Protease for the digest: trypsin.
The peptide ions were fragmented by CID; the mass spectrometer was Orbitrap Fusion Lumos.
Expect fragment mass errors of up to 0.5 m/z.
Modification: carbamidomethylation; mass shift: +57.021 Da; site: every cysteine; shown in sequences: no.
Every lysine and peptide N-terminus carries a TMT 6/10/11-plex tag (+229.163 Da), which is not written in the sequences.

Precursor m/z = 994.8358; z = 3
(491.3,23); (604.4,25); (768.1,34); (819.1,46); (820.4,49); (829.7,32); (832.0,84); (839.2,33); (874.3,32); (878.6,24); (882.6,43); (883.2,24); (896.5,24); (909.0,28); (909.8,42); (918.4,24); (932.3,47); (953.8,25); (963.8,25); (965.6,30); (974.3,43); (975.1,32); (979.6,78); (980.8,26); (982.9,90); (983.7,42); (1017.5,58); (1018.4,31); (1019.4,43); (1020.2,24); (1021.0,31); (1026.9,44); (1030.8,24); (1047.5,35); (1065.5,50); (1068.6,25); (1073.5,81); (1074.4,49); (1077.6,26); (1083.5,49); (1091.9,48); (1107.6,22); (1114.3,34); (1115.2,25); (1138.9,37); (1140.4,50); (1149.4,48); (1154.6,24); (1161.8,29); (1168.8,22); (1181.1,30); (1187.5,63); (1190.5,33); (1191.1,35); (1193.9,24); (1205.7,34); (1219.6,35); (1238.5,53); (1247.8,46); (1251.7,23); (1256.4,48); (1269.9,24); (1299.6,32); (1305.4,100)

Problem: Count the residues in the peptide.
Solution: The peptide has 21 residues.

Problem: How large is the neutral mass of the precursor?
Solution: 2981.486 Da. Working: subtract the proton mass 1.00728 from the m/z, then multiply by 3.

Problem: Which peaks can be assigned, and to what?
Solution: 491.3 -> y2, 604.4 -> y3, 819.1 -> y5, 932.3 -> y6, 1019.4 -> y7, 1219.6 -> y9, 1077.6 -> y16^2, 832.0 -> b11^2, 918.4 -> b13^2, 882.6 -> y13^2 or b12^2, 1020.2 -> y7 isotope

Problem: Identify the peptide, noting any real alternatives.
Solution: {"DSHIFQDFWQETAESLNTLDK": 0.99}